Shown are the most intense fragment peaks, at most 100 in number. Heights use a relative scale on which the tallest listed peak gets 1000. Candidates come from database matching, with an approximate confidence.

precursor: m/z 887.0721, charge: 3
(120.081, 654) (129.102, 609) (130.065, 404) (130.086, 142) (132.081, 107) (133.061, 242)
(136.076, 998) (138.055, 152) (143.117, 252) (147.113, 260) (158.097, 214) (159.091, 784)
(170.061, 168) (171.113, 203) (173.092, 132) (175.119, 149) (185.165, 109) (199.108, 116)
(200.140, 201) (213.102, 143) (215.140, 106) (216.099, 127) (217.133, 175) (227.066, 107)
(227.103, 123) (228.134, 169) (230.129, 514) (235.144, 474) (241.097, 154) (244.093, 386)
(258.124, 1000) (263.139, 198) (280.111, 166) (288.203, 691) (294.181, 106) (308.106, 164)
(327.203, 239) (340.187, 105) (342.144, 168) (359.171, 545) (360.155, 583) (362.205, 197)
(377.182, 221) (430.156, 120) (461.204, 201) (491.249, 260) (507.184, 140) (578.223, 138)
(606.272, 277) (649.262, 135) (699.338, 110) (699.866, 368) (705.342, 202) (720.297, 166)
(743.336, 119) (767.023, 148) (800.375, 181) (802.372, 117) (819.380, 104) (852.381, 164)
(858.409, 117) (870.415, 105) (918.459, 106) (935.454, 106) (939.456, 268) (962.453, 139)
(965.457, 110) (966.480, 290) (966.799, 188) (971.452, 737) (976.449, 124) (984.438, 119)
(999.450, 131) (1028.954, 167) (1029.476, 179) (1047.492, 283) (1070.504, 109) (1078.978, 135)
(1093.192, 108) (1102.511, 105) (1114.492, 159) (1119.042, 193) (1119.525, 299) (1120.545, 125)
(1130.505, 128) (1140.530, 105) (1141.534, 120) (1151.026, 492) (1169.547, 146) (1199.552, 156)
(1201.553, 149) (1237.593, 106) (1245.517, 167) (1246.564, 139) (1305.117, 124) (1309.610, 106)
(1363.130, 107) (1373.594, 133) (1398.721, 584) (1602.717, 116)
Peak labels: Imm-F = 120.081; y1-H2O = 129.102; y1-NH3 = 130.086; y1 = 147.113; Imm-W = 159.091; y3-NH3²⁺ = 173.092; a2 = 230.129; b2 = 258.124; int PEL = 340.187; b3 = 359.171; int PFD = 360.155; y3 = 362.205; int TPFD = 461.204; y4 = 491.249; y5 = 606.272; b12-NH3²⁺ = 699.338; y6 = 705.342; y7 = 852.381; y14²⁺ = 858.409; y8-CH4SO = 935.454; y16-CH4SO²⁺ = 939.456; y16-H2O²⁺ = 962.453; y16²⁺ = 971.452; y8 = 999.450; y17²⁺ = 1028.954; y18-CH4SO²⁺ = 1070.504; y18²⁺ = 1102.511; y9 = 1130.505; b10-H2O = 1140.530; b10-H2O M+1 = 1141.534; y19²⁺ = 1151.026; y20-CH4SO²⁺ = 1169.547; y20²⁺ = 1201.553; y10 = 1245.517; y11 = 1373.594; y13 = 1602.717
Possible peptides:
1. WATPFDPELTKQDMFM(ox)VDENTK (confidence 0.99)
Modified residues: oxidation on M16 | Formula: C118H175N27O39S2 | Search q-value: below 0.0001 | From protein: Thyroxine-binding globulin (LOC127375470, A0A8P4KNY5) | Protein positions: 216-237 | Taxon: Dicentrarchus labrax | Measured neutral mass: 2658.194 Da | Residues whose order the peaks leave open: W1-A2, P7-E8, T10-K11, N20-T21

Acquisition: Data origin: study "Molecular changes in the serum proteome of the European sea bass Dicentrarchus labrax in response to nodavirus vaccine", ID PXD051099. Sample source (organism): Dicentrarchus labrax. The sample: material: blood serum. The protein sample was treated with trypsin for digestion. The mass spectrometer used for acquisition was Orbitrap Exploris 480.